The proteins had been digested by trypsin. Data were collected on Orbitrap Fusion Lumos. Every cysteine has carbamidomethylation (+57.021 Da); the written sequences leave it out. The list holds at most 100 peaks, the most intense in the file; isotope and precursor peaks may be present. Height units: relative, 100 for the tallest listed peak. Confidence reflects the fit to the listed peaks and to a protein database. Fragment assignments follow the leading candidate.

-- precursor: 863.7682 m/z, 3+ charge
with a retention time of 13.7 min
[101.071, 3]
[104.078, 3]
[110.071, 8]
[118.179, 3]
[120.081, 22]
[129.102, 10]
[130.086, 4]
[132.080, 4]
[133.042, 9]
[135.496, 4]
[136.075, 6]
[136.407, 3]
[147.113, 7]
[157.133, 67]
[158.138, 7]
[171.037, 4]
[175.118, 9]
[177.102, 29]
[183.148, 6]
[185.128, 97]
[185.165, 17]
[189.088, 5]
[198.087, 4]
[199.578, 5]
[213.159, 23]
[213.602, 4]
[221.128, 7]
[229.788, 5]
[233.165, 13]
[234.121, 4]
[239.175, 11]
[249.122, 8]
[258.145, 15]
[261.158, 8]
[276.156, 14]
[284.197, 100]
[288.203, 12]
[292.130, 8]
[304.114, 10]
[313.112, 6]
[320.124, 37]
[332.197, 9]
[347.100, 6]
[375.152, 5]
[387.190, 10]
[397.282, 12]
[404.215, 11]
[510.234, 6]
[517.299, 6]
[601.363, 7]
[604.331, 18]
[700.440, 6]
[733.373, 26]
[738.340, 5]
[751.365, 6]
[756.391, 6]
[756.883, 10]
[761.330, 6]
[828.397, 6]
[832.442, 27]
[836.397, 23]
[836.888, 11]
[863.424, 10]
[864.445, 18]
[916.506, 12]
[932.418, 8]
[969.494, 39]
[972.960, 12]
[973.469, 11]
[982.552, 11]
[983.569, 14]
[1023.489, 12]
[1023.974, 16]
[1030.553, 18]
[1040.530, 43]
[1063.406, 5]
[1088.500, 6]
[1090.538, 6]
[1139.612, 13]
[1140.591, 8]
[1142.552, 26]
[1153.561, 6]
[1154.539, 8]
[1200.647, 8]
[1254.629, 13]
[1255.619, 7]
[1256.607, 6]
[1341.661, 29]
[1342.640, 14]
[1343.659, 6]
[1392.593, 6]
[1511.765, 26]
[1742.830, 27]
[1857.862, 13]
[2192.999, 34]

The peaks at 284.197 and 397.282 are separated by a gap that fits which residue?
The gap comes to 113.085. The residue that fits is leucine or isoleucine (L/I), residue mass 113.084.

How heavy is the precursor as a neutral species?
From (m/z − 1.00728) × 3 we get 2588.283 Da.

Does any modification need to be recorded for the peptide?
Nope.

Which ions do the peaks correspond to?
147.113: y1 +K, 276.156: y2 +E, 404.215: y3 +Q, 517.299: y4 +L, 604.331: y5 +S, 733.373: y6 +E, 832.442: y7 +V, 969.494: y8 +H, 1040.530: y9 +A, 1139.612: y10 +V, 1254.629: y11 +D, 1341.661: y12 +S, 1511.765: y14 +GL, 756.391: y14²⁺, 836.397: y15²⁺ +C, 1742.830: y16 +A, 1857.862: y17 +D, 972.960: y18²⁺ +S, 1023.489: y19²⁺ +T, 2192.999: y20 +F, 1153.561: y21²⁺ +L, 185.128: b2 +AI, 284.197: b3 +V, 397.282: b4 +L, 129.102: y1-H2O, 130.086: y1-NH3, 258.145: y2-H2O, 387.190: y3-NH3, 1088.500: y20-NH3²⁺, 157.133: a2, 185.165: IV-CO internal, 189.088: TS internal, 213.159: IV internal, 221.128: FT-CO internal, 233.165: LF-CO internal, 249.122: FT internal, 261.158: LF internal, 304.114: TSD internal, 347.100: DAC internal, 375.152: TSDA internal, 101.071: immonium Q, 110.071: immonium H, 120.081: immonium F, 133.042: immonium C(cam), 158.138: a2 M+1, 973.469: y18²⁺ M+1

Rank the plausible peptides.
AIVLFTSDACGLSDVAHVESLQEK - 99%